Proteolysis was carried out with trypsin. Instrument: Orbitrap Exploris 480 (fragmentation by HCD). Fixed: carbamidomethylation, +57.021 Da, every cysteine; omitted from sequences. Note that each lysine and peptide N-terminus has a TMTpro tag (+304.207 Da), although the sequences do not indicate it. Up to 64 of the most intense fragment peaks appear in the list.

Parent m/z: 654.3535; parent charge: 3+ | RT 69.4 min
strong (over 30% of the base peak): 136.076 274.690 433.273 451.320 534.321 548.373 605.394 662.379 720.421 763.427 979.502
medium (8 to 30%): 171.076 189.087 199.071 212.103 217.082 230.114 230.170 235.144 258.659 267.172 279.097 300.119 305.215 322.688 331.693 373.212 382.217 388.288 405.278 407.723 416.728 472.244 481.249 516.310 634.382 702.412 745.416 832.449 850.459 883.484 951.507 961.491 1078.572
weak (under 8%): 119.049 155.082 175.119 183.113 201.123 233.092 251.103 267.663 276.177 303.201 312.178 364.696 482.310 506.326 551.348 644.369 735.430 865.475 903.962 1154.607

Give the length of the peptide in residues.
Length: 12 residues.

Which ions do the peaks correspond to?
451.320 (y1 +K), 548.373 (y2 +P), 274.690 (y2++), 605.394 (y3 +G), 303.201 (y3++), 720.421 (y4 +D), 883.484 (y5 +Y), 433.273 (b1 +Q), 534.321 (b2 +T), 662.379 (b3 +Q), 763.427 (b4 +T), 850.459 (b5 +S), 979.502 (b6 +E), 1078.572 (b7 +V), 702.412 (y4-H2O), 865.475 (y5-H2O), 516.310 (b2-H2O), 644.369 (b3-H2O), 745.416 (b4-H2O), 832.449 (b5-H2O), 961.491 (b6-H2O), 405.278 (a1), 506.326 (a2), 634.382 (a3), 735.430 (a4), 951.507 (a6), 155.082 (internal-GP), 171.076 (internal-TS-H2O), 189.087 (internal-TS), 199.071 (internal-SE-H2O), 212.103 (internal-TQ-H2O), 217.082 (internal-SE), 230.114 (internal-TQ), 251.103 (internal-YD-CO), 279.097 (internal-YD), 136.076 (imm Y), 305.215 (intact tag)

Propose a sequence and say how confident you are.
{"QTQTSEVYDGPK": "high"}